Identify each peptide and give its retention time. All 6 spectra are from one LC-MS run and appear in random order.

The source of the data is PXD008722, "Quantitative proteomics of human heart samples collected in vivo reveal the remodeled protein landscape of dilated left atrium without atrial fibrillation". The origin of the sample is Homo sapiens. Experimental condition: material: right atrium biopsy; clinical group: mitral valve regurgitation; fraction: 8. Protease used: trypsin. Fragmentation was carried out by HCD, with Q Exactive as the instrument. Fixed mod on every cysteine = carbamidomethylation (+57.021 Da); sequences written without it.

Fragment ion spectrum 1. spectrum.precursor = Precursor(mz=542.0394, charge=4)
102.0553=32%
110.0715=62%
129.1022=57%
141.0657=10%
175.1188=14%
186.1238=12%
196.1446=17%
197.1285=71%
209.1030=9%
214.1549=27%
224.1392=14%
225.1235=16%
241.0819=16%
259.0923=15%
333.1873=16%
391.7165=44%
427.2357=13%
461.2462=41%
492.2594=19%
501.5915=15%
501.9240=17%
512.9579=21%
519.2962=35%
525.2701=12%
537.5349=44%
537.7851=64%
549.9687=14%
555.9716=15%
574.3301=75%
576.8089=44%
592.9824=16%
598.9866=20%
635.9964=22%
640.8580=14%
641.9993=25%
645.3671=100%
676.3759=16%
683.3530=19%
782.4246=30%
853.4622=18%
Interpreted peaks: y1 +R 175.1188 | y3 +SA 333.1873 | y4 +Q 461.2462 | y5 +L 574.3301 | y6 +A 645.3671 | y7 +H 782.4246 | y7²⁺ 391.7165 | y8 +A 853.4622 | y8²⁺ 427.2357 | y10²⁺ +AL 519.2962 | y11²⁺ +N[Deamidated] 576.8089 | y12²⁺ +K 640.8580 | y13²⁺ +A 676.3759 | y15³⁺ +GK 512.9579 | y16³⁺ +E 555.9716 | y17³⁺ +E 598.9866 | y18³⁺ +E 641.9993 | b2-H2O 224.1392 | b2-NH3 225.1235 | b13-H2O²⁺ 683.3530 | a2 214.1549 | prec-H2O⁴⁺ 537.5349 | prec-NH3⁴⁺ 537.7851 | GK internal 186.1238 | AH internal 209.1030 | EE-H2O internal 241.0819 | EE internal 259.0923 | imm. E 102.0553 | imm. H 110.0715
Possible identities:
* QLEEEGKAKN[Deamidated]ALAHALQSAR	98%
RT (min): 26.0

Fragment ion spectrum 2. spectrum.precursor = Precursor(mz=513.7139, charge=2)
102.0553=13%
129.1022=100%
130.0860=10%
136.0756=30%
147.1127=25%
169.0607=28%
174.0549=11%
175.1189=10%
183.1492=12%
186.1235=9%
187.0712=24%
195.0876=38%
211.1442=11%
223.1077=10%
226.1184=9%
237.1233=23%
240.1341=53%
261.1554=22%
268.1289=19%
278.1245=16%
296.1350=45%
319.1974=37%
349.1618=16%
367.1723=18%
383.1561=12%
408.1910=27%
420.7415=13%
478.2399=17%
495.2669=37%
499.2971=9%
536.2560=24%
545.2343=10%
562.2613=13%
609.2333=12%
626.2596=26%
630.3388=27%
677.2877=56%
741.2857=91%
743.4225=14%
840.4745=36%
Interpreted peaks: y1 +K 147.1127 | y2 +N 261.1554 | y3 +M[Oxidation] 408.1910 | y4 +W[Dioxidation] 626.2596 | y5 +D 741.2857 | b2 +EG 187.0712 | y1-H2O 129.1022 | y1-NH3 130.0860 | y4-CH4SO 562.2613 | y4-NH3 609.2333 | y5-CH4SO 677.2877 | b2-H2O 169.0607 | b3-H2O 268.1289 | b4-H2O 383.1561 | a1 102.0553
Possible identities:
* EGVDW[Dioxidation]M[Oxidation]NK	90%
RT (min): 16.1

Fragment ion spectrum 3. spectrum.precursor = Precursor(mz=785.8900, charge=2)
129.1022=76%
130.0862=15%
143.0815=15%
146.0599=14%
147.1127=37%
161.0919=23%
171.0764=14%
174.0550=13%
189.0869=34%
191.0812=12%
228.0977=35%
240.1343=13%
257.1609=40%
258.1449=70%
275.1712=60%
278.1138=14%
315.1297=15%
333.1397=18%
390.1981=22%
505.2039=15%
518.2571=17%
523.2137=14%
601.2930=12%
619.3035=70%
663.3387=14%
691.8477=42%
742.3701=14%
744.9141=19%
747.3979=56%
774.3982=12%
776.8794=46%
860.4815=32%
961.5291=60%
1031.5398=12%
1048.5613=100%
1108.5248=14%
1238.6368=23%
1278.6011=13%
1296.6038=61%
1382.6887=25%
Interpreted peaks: y1 +K 147.1127 | y2 +Q 275.1712 | y3 +D 390.1981 | y4 +Q 518.2571 | y5 +T 619.3035 | y6 +K 747.3979 | y7 +L 860.4815 | y8 +T 961.5291 | y9 +S 1048.5613 | y10 +W[Trp->Kynurenin] 1238.6368 | y11²⁺ +S 663.3387 | y12 +G 1382.6887 | y12²⁺ 691.8477 | y13²⁺ +T 742.3701 | b2 +ST 189.0869 | b4 +GS 333.1397 | b5 +W[Trp->Kynurenin] 523.2137 | b12 1296.6038 | y1-H2O 129.1022 | y1-NH3 130.0862 | y2-H2O 257.1609 | y2-NH3 258.1449 | y5-H2O 601.2930 | y9-NH3 1031.5398 | b2-H2O 171.0764 | b3-H2O 228.0977 | b4-H2O 315.1297 | b5-H2O 505.2039 | b12-H2O 1278.6011 | a2 161.0919 | prec-H2O²⁺ 776.8794 | SW[Trp->Kynurenin] internal 278.1138
Possible identities:
* STGSW[Trp->Kynurenin]STLKTQDQK	90%
RT (min): 12.9

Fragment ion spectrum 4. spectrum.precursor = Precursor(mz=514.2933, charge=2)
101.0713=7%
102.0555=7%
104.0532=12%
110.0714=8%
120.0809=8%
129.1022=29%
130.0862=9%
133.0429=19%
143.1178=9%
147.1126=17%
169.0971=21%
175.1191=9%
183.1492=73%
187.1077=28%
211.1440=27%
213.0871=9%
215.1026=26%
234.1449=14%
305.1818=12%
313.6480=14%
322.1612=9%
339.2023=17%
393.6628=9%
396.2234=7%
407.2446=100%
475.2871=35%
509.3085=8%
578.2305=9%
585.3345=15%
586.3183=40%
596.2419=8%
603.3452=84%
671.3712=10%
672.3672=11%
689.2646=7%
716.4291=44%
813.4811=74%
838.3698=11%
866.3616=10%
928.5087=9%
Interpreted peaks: y1 +K 147.1126 | y2 +S 234.1449 | y3 +A 305.1818 | y5 +GL 475.2871 | y6 +Q 603.3452 | y7 +I 716.4291 | y8 +P 813.4811 | y8²⁺ 407.2446 | y9 +N[Deamidated] 928.5087 | b2 +VN[Deamidated] 215.1026 | y1-H2O 129.1022 | y1-NH3 130.0862 | y6-H2O 585.3345 | y6-NH3 586.3183 | a2 187.1077 | PI-CO internal 183.1492 | PI internal 211.1440 | N[Deamidated]P internal 213.0871 | PIQ internal 339.2023 | PIQG internal 396.2234 | PIQGL internal 509.3085 | imm. Q 101.0713
Possible identities:
* VN[Deamidated]PIQGLASK	99%
RT (min): 28.2

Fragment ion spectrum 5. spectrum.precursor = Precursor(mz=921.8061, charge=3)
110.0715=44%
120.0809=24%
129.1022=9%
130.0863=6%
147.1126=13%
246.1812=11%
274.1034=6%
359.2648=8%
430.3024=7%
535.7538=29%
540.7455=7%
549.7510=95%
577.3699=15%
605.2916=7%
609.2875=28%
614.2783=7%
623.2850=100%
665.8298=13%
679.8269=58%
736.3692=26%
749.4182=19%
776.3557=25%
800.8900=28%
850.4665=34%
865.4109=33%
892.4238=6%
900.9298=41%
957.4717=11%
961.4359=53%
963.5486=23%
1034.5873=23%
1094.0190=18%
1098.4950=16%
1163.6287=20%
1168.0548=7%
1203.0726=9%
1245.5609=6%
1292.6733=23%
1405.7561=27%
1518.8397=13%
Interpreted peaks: y1 +K 147.1126 | y2 +V 246.1812 | y3 +L 359.2648 | y4 +A 430.3024 | y5 +F 577.3699 | y7 +GD 749.4182 | y8 +T 850.4665 | y9 +I 963.5486 | y10 +A 1034.5873 | y11 +E 1163.6287 | y12 +E 1292.6733 | y13 +L 1405.7561 | y14 +I 1518.8397 | b6 776.3557 | b8 +GQ 961.4359 | b9 +H 1098.4950 | b9²⁺ 549.7510 | b10 +F 1245.5609 | b10²⁺ 623.2850 | b11²⁺ +I 679.8269 | b12²⁺ +L 736.3692 | b13²⁺ +E 800.8900 | b14²⁺ +E 865.4109 | b15²⁺ +A 900.9298 | b16²⁺ +I 957.4717 | b19²⁺ +TGD 1094.0190 | b21²⁺ +FA 1203.0726 | y1-H2O 129.1022 | y1-NH3 130.0863 | b9-H2O²⁺ 540.7455 | b10-H2O²⁺ 614.2783 | b15-NH3²⁺ 892.4238 | TGD internal 274.1034 | imm. H 110.0715 | imm. F 120.0809
Possible identities:
* EVREFN[Deamidated]GQHFILEEAITGDFALVK	90%
RT (min): 55.2

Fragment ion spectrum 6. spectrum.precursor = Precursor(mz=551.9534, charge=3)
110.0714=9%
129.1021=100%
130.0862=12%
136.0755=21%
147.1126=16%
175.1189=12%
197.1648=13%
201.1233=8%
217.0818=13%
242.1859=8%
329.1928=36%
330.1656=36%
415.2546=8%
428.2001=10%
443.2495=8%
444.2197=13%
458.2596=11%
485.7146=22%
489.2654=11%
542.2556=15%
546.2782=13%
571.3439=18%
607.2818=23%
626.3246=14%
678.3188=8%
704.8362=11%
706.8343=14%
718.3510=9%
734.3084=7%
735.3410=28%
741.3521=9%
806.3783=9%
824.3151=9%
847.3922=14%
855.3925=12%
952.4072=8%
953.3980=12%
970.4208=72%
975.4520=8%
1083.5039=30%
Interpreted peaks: y1 +K 147.1126 | y4 +ENV 489.2654 | y5 +H 626.3246 | y6 +D 741.3521 | y7 +N 855.3925 | y7²⁺ 428.2001 | y8 +N[Deamidated] 970.4208 | y8²⁺ 485.7146 | y9 +I 1083.5039 | y9²⁺ 542.2556 | y12²⁺ +TDI 706.8343 | b2 +KL 242.1859 | b4 +TD 458.2596 | b5 +I 571.3439 | b12²⁺ 704.8362 | y1-H2O 129.1021 | y1-NH3 130.0862 | y8-H2O 952.4072 | y8-NH3 953.3980 | prec-NH3³⁺ 546.2782 | TD internal 217.0818 | LTD internal 330.1656 | LTDI internal 443.2495 | imm. H 110.0714
Possible identities:
* KLTDIIN[Deamidated]NDHENVK	99%
RT (min): 24.0